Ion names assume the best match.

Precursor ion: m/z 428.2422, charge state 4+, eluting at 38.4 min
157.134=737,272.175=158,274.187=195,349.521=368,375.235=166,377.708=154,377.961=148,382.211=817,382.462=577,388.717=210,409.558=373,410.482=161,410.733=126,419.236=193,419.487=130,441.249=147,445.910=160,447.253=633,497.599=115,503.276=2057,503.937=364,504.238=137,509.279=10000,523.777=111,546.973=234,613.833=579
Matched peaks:
274.19  y2
375.24  y3
388.72  y7^2+
613.83  y11^2+
409.56  y11^3+
447.25  y12^3+
509.28  y13^3+
382.21  y13^4+
546.97  y14^3+
410.48  y14^4+
445.91  b12^3+
157.13  a2
382.46  y13^4+ 13C
410.73  y14^4+ 13C
Rank 1: AIWIANKHTGKDTVR
Estimated probability: 99%
Modified residues: none
Source protein: Pro-epidermal growth factor (Egf, P01132)
Residues: 274-288
Species: Mus musculus
Measured neutral mass: 1708.940 Da

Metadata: Species sampled: Mus musculus. Conditions of this sample: genotype: humanized sickle cell disease (Townes); material: urinary exosomes. Proteins were proteolysed with trypsin. Fragmentation was carried out by CID, with LTQ Orbitrap as the instrument.